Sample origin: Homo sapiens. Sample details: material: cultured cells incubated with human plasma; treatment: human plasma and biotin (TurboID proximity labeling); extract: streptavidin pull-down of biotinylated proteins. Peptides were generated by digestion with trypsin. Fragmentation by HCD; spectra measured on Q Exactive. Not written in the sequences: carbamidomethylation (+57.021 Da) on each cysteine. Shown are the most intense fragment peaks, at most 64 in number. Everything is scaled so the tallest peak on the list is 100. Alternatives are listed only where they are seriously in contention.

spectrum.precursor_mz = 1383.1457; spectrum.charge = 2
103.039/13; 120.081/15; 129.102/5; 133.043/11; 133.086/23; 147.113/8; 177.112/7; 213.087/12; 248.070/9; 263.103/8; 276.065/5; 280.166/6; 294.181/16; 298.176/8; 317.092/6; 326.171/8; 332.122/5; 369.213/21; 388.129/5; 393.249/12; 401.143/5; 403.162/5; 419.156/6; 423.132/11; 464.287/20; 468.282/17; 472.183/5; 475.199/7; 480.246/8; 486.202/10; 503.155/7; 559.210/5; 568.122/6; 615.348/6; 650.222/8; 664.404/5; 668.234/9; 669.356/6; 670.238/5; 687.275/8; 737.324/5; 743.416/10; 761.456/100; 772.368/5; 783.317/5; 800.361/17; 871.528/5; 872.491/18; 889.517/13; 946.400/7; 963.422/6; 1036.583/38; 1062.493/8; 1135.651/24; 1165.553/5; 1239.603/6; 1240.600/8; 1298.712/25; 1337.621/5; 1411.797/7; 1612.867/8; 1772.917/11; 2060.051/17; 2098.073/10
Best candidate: FDCSSAPDICSNLYVFQPSLAVFK
How sure: 99%
Runners-up: none found
Mods: only the fixed ones; Chemical formula: C125H185N29O38S2; Theoretical neutral mass: 2764.2877 Da; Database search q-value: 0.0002; Source protein: DnaJ homolog subfamily C member 10 (DNAJC10, Q8IXB1); Species: Homo sapiens
Ions assigned:
103.039/13 [none]; 120.081/15 [Imm-F]; 129.102/5 [y1-H2O]; 133.043/11 [Imm-C(cam)]; 133.086/23 [none]; 147.113/8 [y1]; 177.112/7 [none]; 213.087/12 [int(PD)]; 248.070/9 [int(CS)]; 263.103/8 [b2]; 276.065/5 [int(DC)]; 280.166/6 [int(PSL-H2O)]; 294.181/16 [y2]; 298.176/8 [int(PSL)]; 317.092/6 [none]; 326.171/8 [int(PDI)]; 332.122/5 [none]; 369.213/21 [int(PSLA)]; 388.129/5 [none]; 393.249/12 [y3]; 401.143/5 [none]; 403.162/5 [none]; 419.156/6 [none]; 423.132/11 [b3]; 464.287/20 [y4]; 468.282/17 [int(PSLAV)]; 472.183/5 [none]; 475.199/7 [int(ICSN)]; 480.246/8 [none]; 486.202/10 [int(PDIC)]; 503.155/7 [none]; 559.210/5 [none]; 568.122/6 [none]; 615.348/6 [int(PSLAVF)]; 650.222/8 [b6-H2O]; 664.404/5 [y6]; 668.234/9 [b6]; 669.356/6 [none]; 670.238/5 [none]; 687.275/8 [int(PDICSN)]; 737.324/5 [none]; 743.416/10 [none]; 761.456/100 [y7]; 772.368/5 [none]; 783.317/5 [none]; 800.361/17 [none]; 871.528/5 [none]; 872.491/18 [y8-NH3]; 889.517/13 [y8]; 946.400/7 [none]; 963.422/6 [none]; 1036.583/38 [y9]; 1062.493/8 [none]; 1135.651/24 [y10]; 1165.553/5 [none]; 1239.603/6 [none]; 1240.600/8 [none]; 1298.712/25 [y11]; 1337.621/5 [none]; 1411.797/7 [y12]; 1612.867/8 [y14]; 1772.917/11 [y15]; 2060.051/17 [none]; 2098.073/10 [y18]